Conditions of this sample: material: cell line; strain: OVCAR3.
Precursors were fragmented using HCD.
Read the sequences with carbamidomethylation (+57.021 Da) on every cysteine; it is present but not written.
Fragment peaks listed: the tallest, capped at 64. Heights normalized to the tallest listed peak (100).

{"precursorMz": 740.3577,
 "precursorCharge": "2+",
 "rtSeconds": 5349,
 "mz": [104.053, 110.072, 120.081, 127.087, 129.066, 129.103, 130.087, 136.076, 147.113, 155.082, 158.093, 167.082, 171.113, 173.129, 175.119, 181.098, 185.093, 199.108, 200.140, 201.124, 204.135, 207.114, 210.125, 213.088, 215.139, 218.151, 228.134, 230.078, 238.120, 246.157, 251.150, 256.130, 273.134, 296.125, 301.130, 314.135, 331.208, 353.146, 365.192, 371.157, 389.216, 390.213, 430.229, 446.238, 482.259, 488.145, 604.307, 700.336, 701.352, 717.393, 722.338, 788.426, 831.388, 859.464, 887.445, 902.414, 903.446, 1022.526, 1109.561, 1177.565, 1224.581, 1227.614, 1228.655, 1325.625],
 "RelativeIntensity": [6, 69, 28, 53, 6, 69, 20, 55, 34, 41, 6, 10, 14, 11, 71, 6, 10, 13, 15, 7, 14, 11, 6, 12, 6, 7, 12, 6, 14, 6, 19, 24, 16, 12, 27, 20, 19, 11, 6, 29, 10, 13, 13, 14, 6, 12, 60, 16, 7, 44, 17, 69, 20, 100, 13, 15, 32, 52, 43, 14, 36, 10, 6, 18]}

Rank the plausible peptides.
GPTDSYAAISQVDR
How sure: 99%

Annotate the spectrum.
a2 = 127.087; imm Y = 136.076; b2 = 155.082; y1-NH3 = 158.093; internal PT-CO = 171.113; internal IS-CO = 173.129; y1 = 175.119; internal PT-H2O = 181.098; internal PT = 199.108; internal IS = 201.124; a3 = 228.134; b3-H2O = 238.120; b3 = 256.130; internal PTD-H2O = 296.125; internal PTD = 314.135; b4-H2O = 353.146; b4 = 371.157; y3 = 389.216; y5 = 604.307; y6 = 717.393; y7 = 788.426; y8 = 859.464; y9 = 1022.526; y10 = 1109.561; y11 = 1224.581; y12 = 1325.625

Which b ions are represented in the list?
b2, b3 and b4.

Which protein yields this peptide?
Clathrin light chain A (CLTA, P09496), residues 89 to 102.

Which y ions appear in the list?
y1, y3, y5, y6, y7, y8, y9, y10, y11 and y12.